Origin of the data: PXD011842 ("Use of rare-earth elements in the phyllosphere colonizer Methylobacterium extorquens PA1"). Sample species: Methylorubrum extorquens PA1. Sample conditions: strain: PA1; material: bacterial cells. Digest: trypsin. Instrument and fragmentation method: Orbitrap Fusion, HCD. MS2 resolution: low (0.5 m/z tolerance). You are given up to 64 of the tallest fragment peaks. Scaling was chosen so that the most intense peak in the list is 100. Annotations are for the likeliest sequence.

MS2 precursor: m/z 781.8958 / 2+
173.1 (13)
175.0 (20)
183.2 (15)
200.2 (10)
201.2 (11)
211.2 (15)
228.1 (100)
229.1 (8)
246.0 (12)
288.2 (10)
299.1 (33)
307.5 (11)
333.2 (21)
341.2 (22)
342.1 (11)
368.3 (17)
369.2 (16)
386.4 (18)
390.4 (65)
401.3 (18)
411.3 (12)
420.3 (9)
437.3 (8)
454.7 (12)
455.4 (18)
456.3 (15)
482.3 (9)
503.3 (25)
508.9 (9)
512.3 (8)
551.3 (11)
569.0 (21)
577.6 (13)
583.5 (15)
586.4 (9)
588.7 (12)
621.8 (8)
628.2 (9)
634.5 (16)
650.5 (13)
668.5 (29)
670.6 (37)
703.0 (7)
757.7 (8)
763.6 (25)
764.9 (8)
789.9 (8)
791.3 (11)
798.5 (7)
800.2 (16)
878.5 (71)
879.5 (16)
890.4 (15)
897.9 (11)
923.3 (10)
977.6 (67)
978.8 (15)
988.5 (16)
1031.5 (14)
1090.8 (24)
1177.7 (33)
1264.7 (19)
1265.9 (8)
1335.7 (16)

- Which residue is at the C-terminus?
  Arginine, symbol R.

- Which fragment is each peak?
  175.0 is y1+ +R, 246.0 is y2+ +A, 333.2 is y3+ +S, 390.4 is y4+ +G, 503.3 is y5+ +L, 634.5 is y6+ +M, 763.6 is y7+ +E, 878.5 is y8+ +D, 977.6 is y9+ +V, 1090.8 is y10+ +L, 1177.7 is y11+ +S, 1264.7 is y12+ +S, 1335.7 is y13+ +A, 228.1 is b2+ +LN, 299.1 is b3+ +A, 386.4 is b4+ +S, 586.4 is b6+ +SL, 211.2 is b2-NH3+, 368.3 is b4-H2O+, 455.4 is b5-H2O+, 200.2 is a2+, 668.5 is b7-NH3+ or y13++, 879.5 is y8+ 13C, 978.8 is y9+ 13C

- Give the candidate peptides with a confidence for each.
  LNASSLVDEMLGSAR [secure, 99%]

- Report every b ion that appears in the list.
  b2, b3, b4 and b6.

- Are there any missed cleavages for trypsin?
  None.